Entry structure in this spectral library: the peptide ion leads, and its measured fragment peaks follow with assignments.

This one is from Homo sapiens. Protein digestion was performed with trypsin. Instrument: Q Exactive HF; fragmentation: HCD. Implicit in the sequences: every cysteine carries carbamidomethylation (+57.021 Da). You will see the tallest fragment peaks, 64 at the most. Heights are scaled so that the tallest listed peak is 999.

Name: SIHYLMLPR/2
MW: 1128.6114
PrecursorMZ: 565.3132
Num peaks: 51
120.081 332
128.107 93
129.102 244
136.075 180 Y immonium
139.086 127
141.066 97
141.102 106
146.096 112
147.112 127
157.150 78
158.092 164 y1-NH3
159.092 229
166.060 110
169.097 98
169.589 70
170.320 69
173.128 601 a2
173.802 81
175.118 375 y1
199.341 77
200.102 90
204.134 116
210.161 74
212.139 100
217.134 217
226.118 92
228.113 85
246.181 105
248.161 84
251.150 81 internal-IH
255.145 612 y2-NH3
271.176 88
272.171 219 y2
273.134 333 internal-HY-CO
277.154 204 internal-YL
301.129 403 internal-HY
320.171 304 b3-H2O
338.181 410 b3
396.202 154
396.628 96
408.195 155 internal-YLM
414.213 127 internal-IHY
425.193 83
465.255 231 y7++
477.230 114
501.245 84 b4
516.296 228 y4
558.824 78
629.379 757 y5
792.442 999 y6
929.500 249 y7
ID confidence: almost certain, 99%

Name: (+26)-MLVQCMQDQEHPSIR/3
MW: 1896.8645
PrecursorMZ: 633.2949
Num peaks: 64
120.081 183
127.086 54
129.066 69
129.102 230
130.068 999 a1
130.086 87
133.043 83 C(cam) immonium
136.075 178
141.102 65
146.096 50
147.112 135
156.077 44
158.063 132 b1
169.097 94
169.133 222
175.118 281 y1
185.164 49
186.123 43
197.128 98
200.139 57
204.134 80
211.180 45
216.079 87
223.155 43
227.139 44
228.134 115 y4-NH3++
243.152 632 a2
244.093 49 internal-QD
251.150 68
254.149 42
264.083 43
271.147 443 b2
272.070 72
276.167 72
285.123 57
303.133 130
331.128 43
359.202 112
375.234 52 y3
382.207 52
388.164 47 internal-VQC
420.137 48 internal-QCM
455.261 52 y4-NH3
472.287 665 y4
549.303 45
550.306 45
555.265 48 y9++
609.345 262 y5
617.358 43
673.360 85
687.429 58
716.425 90
738.385 84 y6
755.877 61
756.323 49 y12-NH3++
788.388 113
849.420 79 y7-NH3
866.446 187 y7
981.472 148 y8
1092.503 59 y9-NH3
1109.531 141 y9
1179.841 44
1240.572 88 y10
1400.602 74 y11
ID confidence: highly likely, 90%

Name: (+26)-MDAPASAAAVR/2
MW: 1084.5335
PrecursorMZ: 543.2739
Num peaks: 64
127.086 182
129.102 160
130.068 815 a1
131.081 43 internal-AS-CO
136.076 42
141.102 201 internal-AP-CO
143.117 201
155.081 53
157.097 33
158.063 175 b1
158.092 81 y1-NH3
159.076 34 internal-AS
169.097 167 internal-AP
171.076 48
175.118 456 y1
185.092 56
198.123 36
199.071 37
202.118 71
211.107 47
212.103 31 internal-ASA-H2O
213.087 31
226.154 103
228.134 33
230.113 104 internal-ASA
245.095 367 a2
254.150 118
256.129 109 internal-PAS
257.160 51 y2-NH3
271.176 36
273.090 999 b2
298.122 79
301.150 76 internal-ASAA
309.155 64
327.166 52 internal-APAS
328.198 49 y3-NH3
344.127 210 b3
345.224 47 y3
352.197 39
369.223 40
370.207 35
371.714 60 y8++
380.192 33
398.202 106 internal-PASAA
416.260 57 y4
441.244 39
469.239 73 internal-PASAAA
482.306 69
487.297 86 y5
574.329 412 y6
616.377 53
645.366 443 y7
703.409 125
724.409 42 y8-H2O
725.396 38 y8-NH3
742.418 958 y8
757.361 47
813.455 376 y9
832.450 240
856.431 30
861.455 34
928.481 100 y10
932.494 31
943.481 97
ID confidence: highly likely, 90%